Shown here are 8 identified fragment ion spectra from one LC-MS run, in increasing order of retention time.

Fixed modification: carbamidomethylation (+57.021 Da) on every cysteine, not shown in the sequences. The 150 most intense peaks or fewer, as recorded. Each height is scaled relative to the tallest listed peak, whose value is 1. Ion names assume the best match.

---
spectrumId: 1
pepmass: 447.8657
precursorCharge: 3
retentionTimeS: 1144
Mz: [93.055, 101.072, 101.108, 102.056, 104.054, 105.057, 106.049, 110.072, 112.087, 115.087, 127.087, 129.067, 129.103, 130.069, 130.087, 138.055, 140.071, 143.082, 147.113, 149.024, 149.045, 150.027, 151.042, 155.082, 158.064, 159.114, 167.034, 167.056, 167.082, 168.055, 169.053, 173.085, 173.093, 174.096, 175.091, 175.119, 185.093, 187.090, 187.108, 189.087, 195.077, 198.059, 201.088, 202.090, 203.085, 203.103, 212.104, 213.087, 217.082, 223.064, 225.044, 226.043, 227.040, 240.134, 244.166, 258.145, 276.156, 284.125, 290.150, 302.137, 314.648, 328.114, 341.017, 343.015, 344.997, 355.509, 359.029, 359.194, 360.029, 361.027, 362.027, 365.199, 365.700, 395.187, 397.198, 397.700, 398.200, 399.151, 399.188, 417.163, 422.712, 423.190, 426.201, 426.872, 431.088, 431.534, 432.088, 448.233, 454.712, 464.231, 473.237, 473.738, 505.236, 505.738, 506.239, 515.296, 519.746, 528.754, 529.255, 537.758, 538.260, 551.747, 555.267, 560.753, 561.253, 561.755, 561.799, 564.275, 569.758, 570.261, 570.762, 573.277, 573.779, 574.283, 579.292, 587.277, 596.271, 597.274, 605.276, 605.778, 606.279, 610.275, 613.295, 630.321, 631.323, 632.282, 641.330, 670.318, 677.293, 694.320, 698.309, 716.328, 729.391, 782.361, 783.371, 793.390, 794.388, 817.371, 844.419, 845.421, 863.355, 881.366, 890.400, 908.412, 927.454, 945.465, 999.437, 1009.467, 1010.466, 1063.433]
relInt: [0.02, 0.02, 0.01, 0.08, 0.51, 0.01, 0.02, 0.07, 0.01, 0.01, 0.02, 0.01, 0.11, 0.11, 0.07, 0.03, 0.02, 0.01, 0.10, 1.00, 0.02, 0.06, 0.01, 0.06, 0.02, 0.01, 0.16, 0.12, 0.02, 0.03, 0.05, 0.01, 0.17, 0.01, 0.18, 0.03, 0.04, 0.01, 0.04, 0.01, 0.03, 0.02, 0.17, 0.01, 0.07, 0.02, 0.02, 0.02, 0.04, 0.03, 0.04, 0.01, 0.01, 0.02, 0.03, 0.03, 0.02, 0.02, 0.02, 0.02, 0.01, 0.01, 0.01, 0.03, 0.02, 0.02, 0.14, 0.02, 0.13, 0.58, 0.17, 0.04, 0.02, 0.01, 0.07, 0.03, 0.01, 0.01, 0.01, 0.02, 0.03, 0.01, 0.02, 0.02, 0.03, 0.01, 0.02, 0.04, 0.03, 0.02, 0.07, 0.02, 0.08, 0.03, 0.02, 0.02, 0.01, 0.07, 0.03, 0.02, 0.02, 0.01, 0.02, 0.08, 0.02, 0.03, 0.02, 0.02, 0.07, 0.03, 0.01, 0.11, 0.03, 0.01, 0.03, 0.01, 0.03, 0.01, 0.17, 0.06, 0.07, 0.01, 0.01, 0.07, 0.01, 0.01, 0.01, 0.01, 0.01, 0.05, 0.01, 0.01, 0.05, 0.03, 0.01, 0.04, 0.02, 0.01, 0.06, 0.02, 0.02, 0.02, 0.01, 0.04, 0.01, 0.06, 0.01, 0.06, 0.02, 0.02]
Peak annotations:
* 104.05 = imm. M
* 175.09 = a2
* 605.28 = y10^2+
* 129.10 = y1-H2O
* 573.28 = y10-CH4SO^2+
* 130.07 = y2-NH3^2+
* 147.11 = y1
* 505.24 = y8^2+
* 560.75 = y9-H2O^2+
* 102.06 = imm. E
* 130.09 = y1-NH3
* 630.32 = y5-CH4SO
* 606.28 = y10^2+ 2nd isotope
* 569.76 = y9^2+
* 397.20 = y6^2+
* 203.09 = b2
* 473.24 = y8-CH4SO^2+
* 844.42 = y7-CH4SO
* 1009.47 = y8
* 605.78 = y10^2+ isotope
* 945.47 = y8-CH4SO
* 729.39 = y6-CH4SO
* 694.32 = y5
* 793.39 = y6
* 365.20 = y6-CH4SO^2+
* 908.41 = y7
* 422.71 = y7-CH4SO^2+
* 573.78 = y10-CH4SO^2+ isotope
* 454.71 = y7^2+
* 258.15 = y2-H2O
* 570.26 = y9^2+ isotope
* 505.74 = y8^2+ isotope
* 579.29 = y4
* 596.27 = y10-H2O^2+
* 397.70 = y6^2+ isotope
* 515.30 = y4-CH4SO
* 537.76 = y9-CH4SO^2+
* 561.25 = y9-H2O^2+ isotope
* 1010.47 = y8 isotope
* 417.16 = internal AETD
* 302.14 = internal AET
* 473.74 = y8-CH4SO^2+ isotope
* 365.70 = y6-CH4SO^2+ isotope
* 276.16 = y2
* 506.24 = y8^2+ 2nd isotope
* 290.15 = y4^2+
* 794.39 = y6 isotope
* 845.42 = y7-CH4SO isotope
* 284.13 = internal AET-H2O
* 538.26 = y9-CH4SO^2+ isotope
* 359.19 = y3-CH4SO
* 426.20 = prec-CH4SO^3+
* 677.29 = y5-NH3
* 101.11 = imm. K
* 423.19 = y3
* 570.76 = y9^2+ 2nd isotope
* 112.09 = imm. R-NH3
* 398.20 = y6^2+ 2nd isotope
* 890.40 = y7-H2O
* 574.28 = y10-CH4SO^2+ 2nd isotope
* 631.32 = y5-CH4SO isotope
* 105.06 = imm. M isotope
Candidate peptides:
1. MAETDVDRM[Oxidation]EK selected as M+1 (99%)
Molecular formula: C52H89N15O22S2
Calculated monoisotopic mass: 1339.5748 Da
Measured neutral mass: 1340.575 Da (M+1 peak)
Order taken from the database: none

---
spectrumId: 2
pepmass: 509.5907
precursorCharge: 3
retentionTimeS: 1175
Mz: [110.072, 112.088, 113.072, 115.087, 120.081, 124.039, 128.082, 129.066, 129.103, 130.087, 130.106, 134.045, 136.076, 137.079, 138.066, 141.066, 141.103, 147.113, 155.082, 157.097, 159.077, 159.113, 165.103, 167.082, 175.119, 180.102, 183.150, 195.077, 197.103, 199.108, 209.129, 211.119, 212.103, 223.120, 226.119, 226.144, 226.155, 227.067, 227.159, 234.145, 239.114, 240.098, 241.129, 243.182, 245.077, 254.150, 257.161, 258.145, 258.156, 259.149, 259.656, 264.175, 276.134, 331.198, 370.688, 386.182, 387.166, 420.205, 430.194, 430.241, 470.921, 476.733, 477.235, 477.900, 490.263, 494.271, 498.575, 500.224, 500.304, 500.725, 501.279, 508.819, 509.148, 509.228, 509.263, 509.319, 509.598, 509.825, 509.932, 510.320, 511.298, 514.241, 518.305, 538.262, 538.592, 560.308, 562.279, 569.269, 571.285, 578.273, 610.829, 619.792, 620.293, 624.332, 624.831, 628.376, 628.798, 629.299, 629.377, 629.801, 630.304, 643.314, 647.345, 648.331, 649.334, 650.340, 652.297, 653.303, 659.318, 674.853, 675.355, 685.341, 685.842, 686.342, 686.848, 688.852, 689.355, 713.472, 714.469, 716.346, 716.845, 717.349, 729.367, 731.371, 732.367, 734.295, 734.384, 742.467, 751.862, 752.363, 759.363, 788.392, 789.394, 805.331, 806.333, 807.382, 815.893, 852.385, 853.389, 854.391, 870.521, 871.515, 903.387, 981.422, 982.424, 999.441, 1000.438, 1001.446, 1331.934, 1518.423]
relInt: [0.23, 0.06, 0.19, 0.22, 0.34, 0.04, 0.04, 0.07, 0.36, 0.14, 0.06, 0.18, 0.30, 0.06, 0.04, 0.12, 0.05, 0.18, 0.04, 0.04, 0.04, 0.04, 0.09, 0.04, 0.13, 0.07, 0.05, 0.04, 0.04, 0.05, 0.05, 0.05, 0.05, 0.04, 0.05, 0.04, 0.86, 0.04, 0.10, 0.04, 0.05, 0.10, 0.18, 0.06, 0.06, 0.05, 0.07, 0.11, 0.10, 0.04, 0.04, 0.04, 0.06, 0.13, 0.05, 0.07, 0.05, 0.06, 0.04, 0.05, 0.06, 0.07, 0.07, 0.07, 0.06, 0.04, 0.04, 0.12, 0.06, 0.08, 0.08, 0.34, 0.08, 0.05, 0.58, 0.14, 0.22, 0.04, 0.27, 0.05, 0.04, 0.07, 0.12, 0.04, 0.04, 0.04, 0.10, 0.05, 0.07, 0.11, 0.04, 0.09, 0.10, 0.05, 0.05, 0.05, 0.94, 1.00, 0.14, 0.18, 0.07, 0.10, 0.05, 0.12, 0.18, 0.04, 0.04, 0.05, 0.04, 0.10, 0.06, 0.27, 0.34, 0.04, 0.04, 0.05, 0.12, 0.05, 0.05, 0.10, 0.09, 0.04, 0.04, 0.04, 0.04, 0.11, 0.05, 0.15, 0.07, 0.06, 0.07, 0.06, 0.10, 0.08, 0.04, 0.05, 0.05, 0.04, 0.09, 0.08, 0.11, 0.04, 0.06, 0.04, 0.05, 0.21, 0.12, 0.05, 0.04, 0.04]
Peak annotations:
* 629.30 = y11^2+ isotope
* 628.80 = y11^2+
* 509.26 = prec^3+
* 685.84 = y12^2+ isotope
* 509.93 = prec^3+ 2nd isotope
* 685.34 = y12^2+
* 509.60 = prec^3+ isotope
* 999.44 = y9
* 134.05 = y1
* 629.80 = y11^2+ 2nd isotope
* 1000.44 = y9 isotope
* 500.22 = y9^2+
* 734.30 = y6
* 578.27 = y10^2+
* 620.29 = y11-H2O^2+ isotope
* 619.79 = y11-H2O^2+
* 805.33 = y7
* 500.73 = y9^2+ isotope
* 630.30 = y11^2+ 3rd isotope
* 245.08 = y2-H2O
* 112.09 = imm. R-NH3
* 1001.45 = y9 2nd isotope
* 569.27 = y10-H2O^2+
* 982.42 = y9-H2O isotope
* 686.34 = y12^2+ 2nd isotope
* 686.85 = y12^2+ 3rd isotope
* 981.42 = y9-H2O
* 806.33 = y7 isotope
* 264.18 = b4^2+
Candidate peptides:
1. RITRPPAGREEED selected as M+1 (90%)
Molecular formula: C62H104N22O23
Calculated monoisotopic mass: 1524.7645 Da
Measured neutral mass: 1525.750 Da (M+1 peak)
Order taken from the database: G8-E12

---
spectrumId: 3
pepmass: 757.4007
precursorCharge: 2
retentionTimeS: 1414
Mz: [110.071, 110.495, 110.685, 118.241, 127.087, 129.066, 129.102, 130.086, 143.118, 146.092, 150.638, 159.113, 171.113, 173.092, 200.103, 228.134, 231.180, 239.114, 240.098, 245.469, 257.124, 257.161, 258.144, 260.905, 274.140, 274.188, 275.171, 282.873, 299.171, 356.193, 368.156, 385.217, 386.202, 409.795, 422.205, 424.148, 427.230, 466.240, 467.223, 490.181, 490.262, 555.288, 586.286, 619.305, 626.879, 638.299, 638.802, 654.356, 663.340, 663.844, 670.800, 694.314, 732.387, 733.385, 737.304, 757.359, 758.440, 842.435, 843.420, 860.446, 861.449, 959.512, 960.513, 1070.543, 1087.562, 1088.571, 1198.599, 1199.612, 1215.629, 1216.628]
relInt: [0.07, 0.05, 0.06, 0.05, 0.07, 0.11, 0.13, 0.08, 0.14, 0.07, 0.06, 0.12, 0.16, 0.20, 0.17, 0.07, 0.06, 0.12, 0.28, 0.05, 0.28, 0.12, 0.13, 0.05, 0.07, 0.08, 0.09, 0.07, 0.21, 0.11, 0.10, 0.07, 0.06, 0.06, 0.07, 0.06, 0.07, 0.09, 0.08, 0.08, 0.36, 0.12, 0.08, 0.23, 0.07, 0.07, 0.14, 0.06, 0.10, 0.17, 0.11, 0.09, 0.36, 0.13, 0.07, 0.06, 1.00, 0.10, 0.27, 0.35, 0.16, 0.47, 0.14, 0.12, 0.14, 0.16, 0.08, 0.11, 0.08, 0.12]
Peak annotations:
* 959.51 = y8
* 490.26 = y4
* 732.39 = y6
* 860.45 = y7
* 257.12 = internal QQ
* 843.42 = y7-NH3
* 619.31 = y5
* 299.17 = b3
* 200.10 = internal AQ
* 171.11 = b2
* 861.45 = y7 isotope
* 143.12 = a2
* 960.51 = y8 isotope
* 733.39 = y6 isotope
* 129.10 = y1-H2O
* 258.14 = y2-NH3
* 1070.54 = y9-NH3
* 555.29 = b5
* 257.16 = y2-H2O
* 356.19 = internal QQV
* 1199.61 = y10-NH3 isotope
* 842.44 = y7-H2O
* 663.34 = y11-H2O^2+
* 275.17 = y2
* 1198.60 = y10-NH3
* 1215.63 = y10
* 130.09 = y1-NH3
* 427.23 = b4
* 228.13 = internal QV
* 385.22 = y3-H2O
* 654.36 = b6
* 386.20 = y3-NH3
Candidate peptides:
1. VAQQQVQLESQQK (99%)
Molecular formula: C63H108N20O23
Calculated monoisotopic mass: 1512.7896 Da
Measured neutral mass: 1512.787 Da
Cleavage: one end was not made by the enzyme
Order taken from the database: V1-A2, S10-Q11, Q12-K13

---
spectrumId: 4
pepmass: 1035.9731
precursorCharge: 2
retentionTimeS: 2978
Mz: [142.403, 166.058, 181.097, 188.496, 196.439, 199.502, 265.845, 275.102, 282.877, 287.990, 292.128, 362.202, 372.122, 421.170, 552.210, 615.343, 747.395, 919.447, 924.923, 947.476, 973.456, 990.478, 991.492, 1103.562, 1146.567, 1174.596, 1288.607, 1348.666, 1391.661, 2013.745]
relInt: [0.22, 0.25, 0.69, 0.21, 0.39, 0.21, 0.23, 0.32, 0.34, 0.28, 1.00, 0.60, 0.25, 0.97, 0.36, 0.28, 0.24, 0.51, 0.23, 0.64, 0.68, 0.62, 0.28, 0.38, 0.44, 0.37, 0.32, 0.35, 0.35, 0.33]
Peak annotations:
* 292.13 = b2
* 421.17 = b3
* 973.46 = y9-NH3
* 990.48 = y9
* 362.20 = y3
* 919.45 = y8
* 1146.57 = y11
* 552.21 = b4
* 1391.66 = y14
* 275.10 = b2-NH3
* 615.34 = y5-NH3
* 747.40 = y6
Candidate peptides:
1. YQEMQSSAGVAGDDLR[Deamidated]NTK (85%)
2. something unlisted (15%)
Molecular formula: C84H135N25O34S
Calculated monoisotopic mass: 2069.9324 Da
Measured neutral mass: 2069.932 Da
Order taken from the database: Y1-Q2, S6-A8, G9-V10, G12-D13, D14-R16, N17-K19

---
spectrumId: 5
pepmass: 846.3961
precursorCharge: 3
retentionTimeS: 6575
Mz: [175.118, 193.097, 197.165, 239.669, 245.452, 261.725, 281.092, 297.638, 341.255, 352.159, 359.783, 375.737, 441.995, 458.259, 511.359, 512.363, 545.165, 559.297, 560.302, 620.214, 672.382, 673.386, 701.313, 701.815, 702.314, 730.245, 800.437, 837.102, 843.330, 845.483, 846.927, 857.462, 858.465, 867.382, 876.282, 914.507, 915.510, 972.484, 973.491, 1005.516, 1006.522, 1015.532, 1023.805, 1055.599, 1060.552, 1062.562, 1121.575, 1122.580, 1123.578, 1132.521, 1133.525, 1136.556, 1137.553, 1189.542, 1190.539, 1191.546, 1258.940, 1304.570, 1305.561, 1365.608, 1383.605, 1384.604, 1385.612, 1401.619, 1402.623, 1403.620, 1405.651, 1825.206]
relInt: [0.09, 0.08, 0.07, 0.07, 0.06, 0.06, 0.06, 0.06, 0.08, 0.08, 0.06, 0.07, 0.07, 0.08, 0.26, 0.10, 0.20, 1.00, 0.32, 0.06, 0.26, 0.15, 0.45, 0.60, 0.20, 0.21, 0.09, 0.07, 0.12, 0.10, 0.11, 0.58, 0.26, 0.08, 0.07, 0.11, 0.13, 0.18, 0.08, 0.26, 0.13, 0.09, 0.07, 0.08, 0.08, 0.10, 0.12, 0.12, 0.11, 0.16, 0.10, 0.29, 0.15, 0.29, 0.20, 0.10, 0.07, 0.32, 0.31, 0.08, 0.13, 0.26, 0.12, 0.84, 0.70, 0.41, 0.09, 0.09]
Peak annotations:
* 559.30 = y4
* 1401.62 = y12
* 1402.62 = y12 isotope
* 701.82 = y12^2+ isotope
* 857.46 = y7
* 701.31 = y12^2+
* 1403.62 = y12 2nd isotope
* 1304.57 = y11
* 560.30 = y4 isotope
* 1189.54 = y10
* 1136.56 = b10
* 511.36 = b5
* 858.47 = y7 isotope
* 672.38 = y5
* 1384.60 = y12-NH3
* 1005.52 = b9
* 545.17 = internal PN[Deamidated]GCD
* 702.31 = y12^2+ 2nd isotope
* 1190.54 = y10 isotope
* 972.48 = y8
* 1132.52 = y9
* 673.39 = y5 isotope
* 1137.55 = b10 isotope
* 1006.52 = b9 isotope
* 1383.61 = y12-H2O
* 1385.61 = y12-NH3 isotope
* 1191.55 = y10 2nd isotope
* 512.36 = b5 isotope
* 1133.53 = y9 isotope
* 1405.65 = b13
* 175.12 = y1
* 800.44 = y6
* 973.49 = y8 isotope
* 341.26 = b3
Candidate peptides:
1. KIVGIGYNCMPN[Deamidated]GCDGQLPWTR (99%)
Molecular formula: C109H169N31O33S3
Calculated monoisotopic mass: 2536.1661 Da
Measured neutral mass: 2536.166 Da
Order taken from the database: K1-V3, G4-I5, G6-C9, P19-T21

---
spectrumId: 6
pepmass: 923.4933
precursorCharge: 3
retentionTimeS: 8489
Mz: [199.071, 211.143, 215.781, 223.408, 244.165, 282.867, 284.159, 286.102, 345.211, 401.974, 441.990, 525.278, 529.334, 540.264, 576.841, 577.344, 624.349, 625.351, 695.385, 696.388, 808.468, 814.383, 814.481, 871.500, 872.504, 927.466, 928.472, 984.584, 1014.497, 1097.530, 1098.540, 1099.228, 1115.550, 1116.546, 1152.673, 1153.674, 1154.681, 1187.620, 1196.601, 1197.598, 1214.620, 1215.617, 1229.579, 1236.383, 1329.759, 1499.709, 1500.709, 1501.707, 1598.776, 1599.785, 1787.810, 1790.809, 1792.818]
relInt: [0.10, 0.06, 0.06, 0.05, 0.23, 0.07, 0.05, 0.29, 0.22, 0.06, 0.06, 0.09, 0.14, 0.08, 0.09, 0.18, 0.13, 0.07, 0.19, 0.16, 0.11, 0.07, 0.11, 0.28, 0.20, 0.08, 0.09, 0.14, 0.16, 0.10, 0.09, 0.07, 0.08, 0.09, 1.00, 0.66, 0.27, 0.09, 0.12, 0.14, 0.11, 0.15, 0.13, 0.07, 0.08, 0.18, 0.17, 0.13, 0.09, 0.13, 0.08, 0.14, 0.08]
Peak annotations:
* 1152.67 = y11
* 1153.67 = y11 isotope
* 286.10 = b3-NH3
* 871.50 = y8
* 1154.68 = y11 2nd isotope
* 244.17 = y2
* 345.21 = y3
* 872.50 = y8 isotope
* 1499.71 = b14-H2O
* 1500.71 = b14-H2O isotope
* 1014.50 = b9
* 1215.62 = b11 isotope
* 984.58 = y9
* 529.33 = y5
* 1197.60 = b11-H2O isotope
* 1599.79 = b15-H2O isotope
* 624.35 = internal PALGWV
* 1501.71 = b14-H2O 2nd isotope
* 1196.60 = b11-H2O
* 814.48 = y7
* 1214.62 = b11
* 1097.53 = b10-H2O
* 525.28 = internal PALGW
* 1098.54 = b10-H2O isotope
* 1116.55 = b10 isotope
* 1598.78 = b15-H2O
* 576.84 = y11^2+
* 1115.55 = b10
* 927.47 = b8
* 814.38 = b7
* 625.35 = internal PALGWV isotope
* 284.16 = internal SVP
Candidate peptides:
1. SSQLFNHLSTVSESVPALGWVAITPK (90%)
Molecular formula: C126H198N32O38
Calculated monoisotopic mass: 2767.4545 Da
Measured neutral mass: 2767.458 Da
Order taken from the database: S1-H7, S12-V15, P16-A17, W20-V21, A22-I23, P25-K26

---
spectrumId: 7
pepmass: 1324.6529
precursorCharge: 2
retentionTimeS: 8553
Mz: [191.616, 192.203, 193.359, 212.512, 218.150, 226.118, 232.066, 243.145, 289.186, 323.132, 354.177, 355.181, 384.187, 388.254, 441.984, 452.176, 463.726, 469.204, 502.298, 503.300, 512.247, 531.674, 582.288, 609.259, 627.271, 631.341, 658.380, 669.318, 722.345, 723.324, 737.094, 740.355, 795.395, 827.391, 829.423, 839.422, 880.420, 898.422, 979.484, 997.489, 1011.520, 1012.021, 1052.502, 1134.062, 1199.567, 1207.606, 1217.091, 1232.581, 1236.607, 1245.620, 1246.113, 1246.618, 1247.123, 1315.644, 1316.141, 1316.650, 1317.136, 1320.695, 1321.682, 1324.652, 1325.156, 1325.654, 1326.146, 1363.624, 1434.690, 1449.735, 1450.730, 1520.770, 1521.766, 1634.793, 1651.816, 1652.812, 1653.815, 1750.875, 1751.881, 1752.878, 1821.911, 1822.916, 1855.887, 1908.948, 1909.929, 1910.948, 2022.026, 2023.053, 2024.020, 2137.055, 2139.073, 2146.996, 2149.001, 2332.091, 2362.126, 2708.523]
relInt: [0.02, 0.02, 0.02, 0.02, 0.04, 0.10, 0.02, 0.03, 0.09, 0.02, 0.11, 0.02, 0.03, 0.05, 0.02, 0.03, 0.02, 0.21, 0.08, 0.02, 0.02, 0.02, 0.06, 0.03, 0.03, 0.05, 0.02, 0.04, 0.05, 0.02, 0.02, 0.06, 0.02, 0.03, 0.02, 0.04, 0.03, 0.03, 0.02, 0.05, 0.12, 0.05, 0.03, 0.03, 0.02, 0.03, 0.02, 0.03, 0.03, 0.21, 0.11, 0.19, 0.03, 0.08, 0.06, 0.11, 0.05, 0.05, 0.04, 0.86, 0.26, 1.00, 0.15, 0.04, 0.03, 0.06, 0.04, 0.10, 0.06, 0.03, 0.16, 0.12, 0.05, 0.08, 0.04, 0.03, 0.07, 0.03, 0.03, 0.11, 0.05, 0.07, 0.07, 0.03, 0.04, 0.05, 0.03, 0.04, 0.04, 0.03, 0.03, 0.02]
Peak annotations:
* 1324.65 = prec^2+
* 1325.16 = prec^2+ isotope
* 1245.62 = y22^2+
* 469.20 = internal PQQD
* 1246.62 = y22^2+ 2nd isotope
* 1651.82 = y14
* 1652.81 = y14 isotope
* 1011.52 = y18^2+
* 1908.95 = y17
* 1246.11 = y22^2+ isotope
* 1316.65 = prec-H2O^2+ 2nd isotope
* 354.18 = internal PQQ
* 1520.77 = y13
* 226.12 = internal PQ
* 289.19 = y3
* 1750.88 = y15
* 502.30 = y5
* 1315.64 = prec-H2O^2+
* 1821.91 = y16
* 2022.03 = y18
* 1449.74 = y12
* 1521.77 = y13 isotope
* 1316.14 = prec-H2O^2+ isotope
* 740.36 = b7
* 582.29 = internal PQQDL
* 1320.70 = y11
* 2137.06 = y19
* 1012.02 = y18^2+ isotope
* 997.49 = b10
* 631.34 = y6
* 1653.82 = y14 2nd isotope
* 722.35 = b7-H2O
* 388.25 = y4
* 1751.88 = y15 isotope
* 218.15 = y2
* 2147.00 = b19
* 669.32 = internal PQQDLS
* 1450.73 = y12 isotope
* 1207.61 = y10
* 1634.79 = y14-NH3
* 827.39 = b8
* 880.42 = b9-H2O
* 898.42 = b9
* 1247.12 = y22^2+ 3rd isotope
* 384.19 = b4
* 609.26 = b6-H2O
* 1822.92 = y16 isotope
* 1752.88 = y15 2nd isotope
* 627.27 = b6
* 1236.61 = y22-H2O^2+
* 979.48 = b10-H2O
* 512.25 = b5
* 355.18 = internal PQQ isotope
* 503.30 = y5 isotope
* 1199.57 = b12
* 723.32 = b7-NH3
Candidate peptides:
1. ASPQQDLSAVMAEIREQYENVAAK (99%)
Molecular formula: C112H182N32O40S
Calculated monoisotopic mass: 2647.2912 Da
Measured neutral mass: 2647.291 Da
Cleavage: one end was not made by the enzyme
Order taken from the database: A1-S2, P3-Q4, R15-Y18, A23-K24

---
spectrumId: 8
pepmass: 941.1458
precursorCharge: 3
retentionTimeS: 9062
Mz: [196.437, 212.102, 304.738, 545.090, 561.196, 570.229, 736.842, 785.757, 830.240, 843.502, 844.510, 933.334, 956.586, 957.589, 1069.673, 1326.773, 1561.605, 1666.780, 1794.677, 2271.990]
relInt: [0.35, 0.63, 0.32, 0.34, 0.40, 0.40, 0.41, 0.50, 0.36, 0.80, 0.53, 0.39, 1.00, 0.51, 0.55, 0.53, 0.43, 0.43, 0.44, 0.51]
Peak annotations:
* 956.59 = y8
* 843.50 = y7
* 212.10 = b2
* 1069.67 = y9
* 844.51 = y7 isotope
* 1326.77 = y11
* 957.59 = y8 isotope
* 561.20 = b5
Candidate peptides:
1. PNM[Oxidation]SDLGQSLYAMAEQLIALENRLK (90%)
Molecular formula: C121H201N33O40S2
Calculated monoisotopic mass: 2820.4150 Da
Measured neutral mass: 2820.416 Da
Order taken from the database: P1-N2, M3-D5, L6-A14, E15-Q16, A19-K25

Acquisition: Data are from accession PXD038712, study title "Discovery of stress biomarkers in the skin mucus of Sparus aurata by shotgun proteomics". Organism(s): Sparus aurata. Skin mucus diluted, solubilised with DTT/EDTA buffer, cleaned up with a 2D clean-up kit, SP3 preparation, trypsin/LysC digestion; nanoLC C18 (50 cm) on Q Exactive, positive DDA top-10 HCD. Sample conditions: material: skin mucus; treatment: hypoxia. Cleavage enzyme: trypsin. Spectrometer: Q Exactive.